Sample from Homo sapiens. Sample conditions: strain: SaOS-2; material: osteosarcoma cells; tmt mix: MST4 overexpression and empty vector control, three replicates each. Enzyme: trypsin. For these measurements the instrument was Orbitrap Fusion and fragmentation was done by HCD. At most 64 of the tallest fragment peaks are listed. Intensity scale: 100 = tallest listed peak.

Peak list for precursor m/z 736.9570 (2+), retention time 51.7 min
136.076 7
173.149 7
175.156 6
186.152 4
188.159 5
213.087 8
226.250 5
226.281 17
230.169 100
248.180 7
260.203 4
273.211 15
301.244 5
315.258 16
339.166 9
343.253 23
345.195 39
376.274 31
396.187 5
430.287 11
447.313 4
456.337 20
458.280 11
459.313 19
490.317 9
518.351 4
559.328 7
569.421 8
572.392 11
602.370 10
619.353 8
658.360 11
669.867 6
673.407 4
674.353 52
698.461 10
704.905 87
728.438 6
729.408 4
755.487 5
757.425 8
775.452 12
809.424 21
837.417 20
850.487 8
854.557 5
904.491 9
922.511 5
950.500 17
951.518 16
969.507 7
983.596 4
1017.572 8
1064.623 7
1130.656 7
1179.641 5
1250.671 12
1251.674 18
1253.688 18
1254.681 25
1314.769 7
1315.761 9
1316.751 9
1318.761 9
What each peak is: 376.274 y1; 490.317 y2; 619.353 y3; 775.452 y5; 904.491 y6; 1017.572 y7; 1130.656 y8; 343.253 b1; 456.337 b2; 569.421 b3; 698.461 b4; 755.487 b5; 854.557 b6; 983.596 b7; 315.258 a1; 728.438 p-NH3^2+; 230.169 cleaved tag
Shortlist:
1) [+229.1629]-LLLEGVENK[+229.1629] (0.99)
PTMs: a TMT 6/10/11-plex tag on the N-terminus and a TMT 6/10/11-plex tag on K9
Molecular formula: C61[13C]8H119N13[15N]2O19
Precursor error: -1.4 ppm
Intensity explained: 32%
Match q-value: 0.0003
Source protein: Long-chain-fatty-acid--CoA ligase 1 (ACSL1, P33121)
Protein positions: 208-216
Precursor neutral mass: 1471.899 Da
Order not shown by the fragments: none